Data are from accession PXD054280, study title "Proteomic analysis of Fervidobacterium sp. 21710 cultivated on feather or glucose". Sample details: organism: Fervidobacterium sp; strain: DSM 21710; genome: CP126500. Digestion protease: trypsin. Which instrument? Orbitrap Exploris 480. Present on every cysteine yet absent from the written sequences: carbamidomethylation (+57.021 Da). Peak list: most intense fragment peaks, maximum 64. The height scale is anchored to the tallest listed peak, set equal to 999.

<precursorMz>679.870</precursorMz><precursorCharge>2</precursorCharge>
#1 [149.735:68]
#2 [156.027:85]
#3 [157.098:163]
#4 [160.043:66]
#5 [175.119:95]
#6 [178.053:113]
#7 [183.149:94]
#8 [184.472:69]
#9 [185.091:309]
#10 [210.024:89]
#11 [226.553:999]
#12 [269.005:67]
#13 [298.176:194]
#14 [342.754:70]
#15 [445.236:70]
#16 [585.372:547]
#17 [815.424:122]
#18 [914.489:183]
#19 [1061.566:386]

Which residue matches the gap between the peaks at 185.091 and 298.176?
The peaks are 113.085 apart, matching leucine or isoleucine (L/I) with residue mass 113.084.

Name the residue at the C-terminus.
Arginine, R.

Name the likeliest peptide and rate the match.
SPIFVDDPSLIR - firm

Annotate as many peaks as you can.
157.098 (a2); 175.119 (y1); 185.091 (b2); 298.176 (b3); 445.236 (b4); 585.372 (y5); 815.424 (y7); 914.489 (y8); 1061.566 (y9)

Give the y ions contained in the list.
y1, y5, y7, y8 and y9.

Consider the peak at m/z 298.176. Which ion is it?
The annotation at m/z 298.176 is b3, which stands for the first 3 residues (SPI), charge 1+.

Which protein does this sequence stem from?
GTPase (ENT72_05775, A0A172T1P6, Fervidobacterium pennivorans), residues 303 to 314; the same sequence is also encoded elsewhere (other genes: 1).